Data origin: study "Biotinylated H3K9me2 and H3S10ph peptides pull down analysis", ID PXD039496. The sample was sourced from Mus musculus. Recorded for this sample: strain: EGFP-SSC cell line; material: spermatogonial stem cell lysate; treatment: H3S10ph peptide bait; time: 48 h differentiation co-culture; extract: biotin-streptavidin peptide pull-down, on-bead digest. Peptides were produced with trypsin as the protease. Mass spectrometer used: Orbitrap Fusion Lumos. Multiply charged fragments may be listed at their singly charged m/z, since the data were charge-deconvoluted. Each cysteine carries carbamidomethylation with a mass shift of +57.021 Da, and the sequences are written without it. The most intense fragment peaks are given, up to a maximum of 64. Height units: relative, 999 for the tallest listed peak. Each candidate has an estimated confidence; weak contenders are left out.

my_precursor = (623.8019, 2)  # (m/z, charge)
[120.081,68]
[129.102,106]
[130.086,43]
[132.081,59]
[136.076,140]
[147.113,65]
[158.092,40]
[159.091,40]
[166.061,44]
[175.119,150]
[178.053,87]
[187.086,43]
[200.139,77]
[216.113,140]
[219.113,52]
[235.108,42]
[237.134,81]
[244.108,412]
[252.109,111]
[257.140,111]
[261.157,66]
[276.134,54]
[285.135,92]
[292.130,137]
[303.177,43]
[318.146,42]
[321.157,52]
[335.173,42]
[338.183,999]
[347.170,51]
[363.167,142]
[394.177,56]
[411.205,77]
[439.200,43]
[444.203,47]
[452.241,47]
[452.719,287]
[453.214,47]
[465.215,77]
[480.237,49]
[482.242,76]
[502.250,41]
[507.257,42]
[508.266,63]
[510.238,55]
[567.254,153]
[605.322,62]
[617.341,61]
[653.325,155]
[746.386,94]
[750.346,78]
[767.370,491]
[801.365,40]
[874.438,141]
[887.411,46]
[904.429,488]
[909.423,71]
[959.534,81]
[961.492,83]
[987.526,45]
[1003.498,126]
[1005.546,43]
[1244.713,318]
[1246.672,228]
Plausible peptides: {"GWVHNSIDYR": 0.99}
Modified residues: none | Molecular formula: C56H79N17O16 | Error: +0.1 ppm | Bond coverage: 7 of 9 | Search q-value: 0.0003 | Precursor neutral mass: 1245.589 Da | Order not shown by the fragments: G1-W2, S6-I7
Assignments: 136.08 = Y immonium | 158.09 = y1-NH3 | 159.09 = W immonium | 175.12 = y1 | 216.11 = a2 | 237.13 = int VH | 244.11 = b2 | 252.11 = int HN | 321.16 = y2-NH3 | 338.18 = y2 | 444.20 = y7-NH3++ | 452.24 = a4 | 452.72 = y7++ | 453.21 = y3 | 480.24 = b4 | 502.25 = y8++ | 653.33 = y5 | 750.35 = y6-NH3 | 767.37 = y6 | 887.41 = y7-NH3 | 904.43 = y7 | 909.42 = b8 | 1003.50 = y8